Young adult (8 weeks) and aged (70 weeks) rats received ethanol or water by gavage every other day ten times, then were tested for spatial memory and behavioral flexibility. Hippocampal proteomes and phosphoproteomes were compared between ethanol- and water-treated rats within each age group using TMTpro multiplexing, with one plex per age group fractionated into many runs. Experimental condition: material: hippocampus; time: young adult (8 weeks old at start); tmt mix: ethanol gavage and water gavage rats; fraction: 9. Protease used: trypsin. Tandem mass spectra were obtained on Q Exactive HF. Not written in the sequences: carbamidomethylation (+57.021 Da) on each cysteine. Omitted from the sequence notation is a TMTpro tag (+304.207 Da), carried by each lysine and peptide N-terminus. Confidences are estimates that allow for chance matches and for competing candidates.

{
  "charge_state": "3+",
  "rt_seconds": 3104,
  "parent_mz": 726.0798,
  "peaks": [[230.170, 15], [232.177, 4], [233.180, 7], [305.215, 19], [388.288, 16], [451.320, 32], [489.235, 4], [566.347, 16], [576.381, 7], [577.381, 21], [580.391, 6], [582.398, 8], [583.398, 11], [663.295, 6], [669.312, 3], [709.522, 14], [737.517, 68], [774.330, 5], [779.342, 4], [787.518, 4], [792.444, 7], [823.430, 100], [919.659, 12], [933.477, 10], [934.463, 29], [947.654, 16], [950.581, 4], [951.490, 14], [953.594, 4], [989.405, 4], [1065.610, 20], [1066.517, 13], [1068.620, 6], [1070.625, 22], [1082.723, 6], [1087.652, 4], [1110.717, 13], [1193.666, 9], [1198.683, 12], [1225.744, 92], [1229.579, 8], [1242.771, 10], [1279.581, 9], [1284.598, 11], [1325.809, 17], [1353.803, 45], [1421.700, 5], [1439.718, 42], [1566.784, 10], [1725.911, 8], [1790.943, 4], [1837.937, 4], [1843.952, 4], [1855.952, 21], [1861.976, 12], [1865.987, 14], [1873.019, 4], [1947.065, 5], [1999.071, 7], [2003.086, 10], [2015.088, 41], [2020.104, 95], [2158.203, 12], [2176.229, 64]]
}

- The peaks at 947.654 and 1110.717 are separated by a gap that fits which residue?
  The gap comes to 163.063. The residue that fits is tyrosine (Y), residue mass 163.063.

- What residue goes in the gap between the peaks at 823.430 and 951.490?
  gap=128.060; residue=glutamine (Q); residue mass=128.059

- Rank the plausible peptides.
  #1 KPLYDQPCDK - 0.99

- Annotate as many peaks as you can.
  intact tag (305.22); y1 (451.32); internal PLYD (489.24); y2 (566.35); a1 (709.52); b1 (737.52); y4 (823.43); a3 (919.66); y5-H2O (933.48); y5-NH3 (934.46); b3 (947.65); y5 (951.49); y6 (1066.52); a4 (1082.72); b4 (1110.72); b5 (1225.74); y7 (1229.58); a6 (1325.81); b6 (1353.80); y9-H2O (1421.70); y9 (1439.72); b9 (1725.91); parent (2176.23)

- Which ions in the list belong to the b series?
  b1, b3, b4, b5, b6 and b9.

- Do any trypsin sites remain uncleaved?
  It has none.

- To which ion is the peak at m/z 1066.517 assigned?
  Ion y6 is the peak at m/z 1066.517: the last 6 residues (DQPCDK), charge 1+.

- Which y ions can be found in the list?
  y1, y2, y4, y5, y6, y7 and y9.